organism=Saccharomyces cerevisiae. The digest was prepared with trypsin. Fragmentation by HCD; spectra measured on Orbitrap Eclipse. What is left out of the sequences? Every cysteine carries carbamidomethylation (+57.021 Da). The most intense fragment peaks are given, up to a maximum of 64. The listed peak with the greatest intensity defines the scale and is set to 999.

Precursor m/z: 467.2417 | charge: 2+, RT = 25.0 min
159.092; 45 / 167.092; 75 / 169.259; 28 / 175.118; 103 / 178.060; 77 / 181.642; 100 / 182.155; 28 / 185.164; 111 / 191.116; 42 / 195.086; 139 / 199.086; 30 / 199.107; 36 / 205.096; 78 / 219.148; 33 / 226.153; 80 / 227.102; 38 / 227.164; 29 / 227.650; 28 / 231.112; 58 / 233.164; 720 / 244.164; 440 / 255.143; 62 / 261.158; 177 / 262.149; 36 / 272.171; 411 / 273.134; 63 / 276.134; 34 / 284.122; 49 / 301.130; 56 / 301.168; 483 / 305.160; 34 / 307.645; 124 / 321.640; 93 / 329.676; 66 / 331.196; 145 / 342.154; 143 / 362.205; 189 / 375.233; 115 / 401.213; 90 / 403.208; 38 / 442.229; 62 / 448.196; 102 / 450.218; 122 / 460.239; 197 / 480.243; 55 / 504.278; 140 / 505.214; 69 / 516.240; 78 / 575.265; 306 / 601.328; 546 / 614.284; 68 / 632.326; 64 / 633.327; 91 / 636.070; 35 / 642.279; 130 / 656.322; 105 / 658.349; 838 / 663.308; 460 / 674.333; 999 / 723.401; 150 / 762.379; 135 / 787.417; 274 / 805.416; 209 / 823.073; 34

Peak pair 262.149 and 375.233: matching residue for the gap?
Observed 113.084, residue mass 113.084, matched to leucine or isoleucine (L/I).

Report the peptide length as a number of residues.
Number of residues: 9.

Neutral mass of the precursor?
Computed: 932.469 Da. Method: (m/z − 1.00728) × 2.

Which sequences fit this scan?
- GAFGPELSR (99%)

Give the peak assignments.
y(1): 175.118
y(2): 262.149
b(3): 276.134
GPE internal: 284.122
y(5)^2+: 301.168
y(6)^2+: 329.676
y(3): 375.233
y(7)^2+: 403.208
y(4): 504.278
y(5): 601.328
y(6): 658.349
y(7)-18: 787.417
y(7): 805.416

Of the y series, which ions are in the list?
y1, y2, y3, y4, y5, y6 and y7.

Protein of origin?
Sphingolipid long chain base-responsive protein PIL1 (PIL1, P53252), residues 48 to 56.

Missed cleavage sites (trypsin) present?
There are none.